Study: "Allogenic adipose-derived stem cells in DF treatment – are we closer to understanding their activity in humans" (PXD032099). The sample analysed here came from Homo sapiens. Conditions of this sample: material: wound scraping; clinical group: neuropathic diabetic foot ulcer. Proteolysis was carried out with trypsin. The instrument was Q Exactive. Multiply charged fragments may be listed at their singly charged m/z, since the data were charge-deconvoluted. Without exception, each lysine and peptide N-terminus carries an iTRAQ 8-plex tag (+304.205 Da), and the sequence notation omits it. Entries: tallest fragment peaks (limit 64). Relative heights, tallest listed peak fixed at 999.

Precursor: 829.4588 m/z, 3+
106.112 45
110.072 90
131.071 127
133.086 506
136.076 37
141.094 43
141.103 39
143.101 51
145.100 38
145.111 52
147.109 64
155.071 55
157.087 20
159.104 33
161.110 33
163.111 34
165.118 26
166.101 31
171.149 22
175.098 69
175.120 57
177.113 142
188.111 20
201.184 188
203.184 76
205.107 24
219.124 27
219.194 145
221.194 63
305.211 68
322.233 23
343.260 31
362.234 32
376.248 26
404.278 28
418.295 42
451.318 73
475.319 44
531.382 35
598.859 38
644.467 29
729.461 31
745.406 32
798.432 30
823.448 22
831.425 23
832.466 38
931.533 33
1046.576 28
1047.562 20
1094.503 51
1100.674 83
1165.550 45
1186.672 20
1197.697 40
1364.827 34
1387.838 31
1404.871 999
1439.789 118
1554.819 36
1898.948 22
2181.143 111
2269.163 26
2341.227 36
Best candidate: GLIDEVNQDFTNRINK picked at isotope +2
Confidence: likely
Neutral mass: 2485.355 Da (M+2 peak)
Fragment annotation:
106.112 45 ?
110.072 90 ?
131.071 127 ?
133.086 506 ?
136.076 37 ?
141.094 43 ?
141.103 39 ?
143.101 51 ?
145.100 38 ?
145.111 52 ?
147.109 64 ?
155.071 55 ?
157.087 20 ?
159.104 33 ?
161.110 33 ?
163.111 34 ?
165.118 26 ?
166.101 31 ?
171.149 22 ?
175.098 69 ?
175.120 57 ?
177.113 142 ?
188.111 20 ?
201.184 188 ?
203.184 76 ?
205.107 24 ?
219.124 27 ?
219.194 145 ?
221.194 63 ?
305.211 68 tag ion
322.233 23 ?
343.260 31 ?
362.234 32 b1
376.248 26 ?
404.278 28 ?
418.295 42 ?
451.318 73 y1
475.319 44 b2
531.382 35 ?
598.859 38 y7^2+
644.467 29 ?
729.461 31 ?
745.406 32 ?
798.432 30 ?
823.448 22 ?
831.425 23 ?
832.466 38 b5
931.533 33 b6
1046.576 28 ?
1047.562 20 ?
1094.503 51 ?
1100.674 83 ?
1165.550 45 ?
1186.672 20 ?
1197.697 40 ?
1364.827 34 ?
1387.838 31 ?
1404.871 999 ?
1439.789 118 y9
1554.819 36 ?
1898.948 22 ?
2181.143 111 ?
2269.163 26 ?
2341.227 36 ?